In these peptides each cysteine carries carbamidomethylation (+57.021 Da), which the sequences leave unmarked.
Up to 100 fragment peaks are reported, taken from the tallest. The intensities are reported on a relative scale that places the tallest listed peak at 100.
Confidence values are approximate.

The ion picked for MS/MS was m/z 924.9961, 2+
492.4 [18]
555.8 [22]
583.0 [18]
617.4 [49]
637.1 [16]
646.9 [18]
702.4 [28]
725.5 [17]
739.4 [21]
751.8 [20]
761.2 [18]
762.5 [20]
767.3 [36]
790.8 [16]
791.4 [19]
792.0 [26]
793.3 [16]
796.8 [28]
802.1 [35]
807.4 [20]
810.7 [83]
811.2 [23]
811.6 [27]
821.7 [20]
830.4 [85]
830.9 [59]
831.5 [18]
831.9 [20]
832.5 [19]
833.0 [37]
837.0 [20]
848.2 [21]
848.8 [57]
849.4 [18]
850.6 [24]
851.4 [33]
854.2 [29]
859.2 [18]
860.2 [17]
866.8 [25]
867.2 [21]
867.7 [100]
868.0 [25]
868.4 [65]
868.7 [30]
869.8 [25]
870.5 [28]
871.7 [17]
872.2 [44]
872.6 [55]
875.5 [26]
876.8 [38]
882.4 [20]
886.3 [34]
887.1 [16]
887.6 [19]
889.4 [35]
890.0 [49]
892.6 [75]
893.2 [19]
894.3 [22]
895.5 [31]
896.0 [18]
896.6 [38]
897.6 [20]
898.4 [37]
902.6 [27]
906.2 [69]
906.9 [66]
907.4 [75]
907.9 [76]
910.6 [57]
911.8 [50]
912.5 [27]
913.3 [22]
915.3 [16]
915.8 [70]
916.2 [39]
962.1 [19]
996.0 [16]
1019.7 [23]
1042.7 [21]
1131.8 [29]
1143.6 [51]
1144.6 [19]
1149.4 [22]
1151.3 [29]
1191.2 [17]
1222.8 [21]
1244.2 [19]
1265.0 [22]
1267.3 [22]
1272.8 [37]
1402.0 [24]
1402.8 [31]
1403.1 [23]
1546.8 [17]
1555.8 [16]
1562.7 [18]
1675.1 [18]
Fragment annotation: 617.4 (y5+); 830.4 (y7+ +NV); 1042.7 (y9+ +LV); 1143.6 (y10+ +T); 1272.8 (y11+ +E); 637.1 (y11++); 1402.0 (y12+ +E); 832.5 (y14++ +FD); 896.6 (y15++ +K); 807.4 (b7+); 1019.7 (b9+ +LV); 1546.8 (b14+); 1675.1 (b15+ +K); 915.8 (precursor-H2O++); 1144.6 (y10+ M+1)
Top hit: GKFDEETLVNVNSIKR
Confidence: 99%
Not ruled out: none close
Mods: none
Elemental formula: C80H133N23O27
Monoisotopic mass: 1847.9741 Da
Error: +1.9 ppm
Matched intensity: 16%
Bond coverage: 10 of 15
Neutral mass: 1847.978 Da

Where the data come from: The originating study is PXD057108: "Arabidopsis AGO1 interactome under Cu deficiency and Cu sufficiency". This sample is of Arabidopsis thaliana origin. Sample conditions: strain: Col-0; material: seedlings; time: 12 days growth; extract: Strep-Tactin affinity purification of TST-AGO1 complexes. The digest was prepared with trypsin. For these measurements the instrument was Orbitrap Fusion and fragmentation was done by CID. Fragment masses are of low resolution, good to about 0.5 m/z.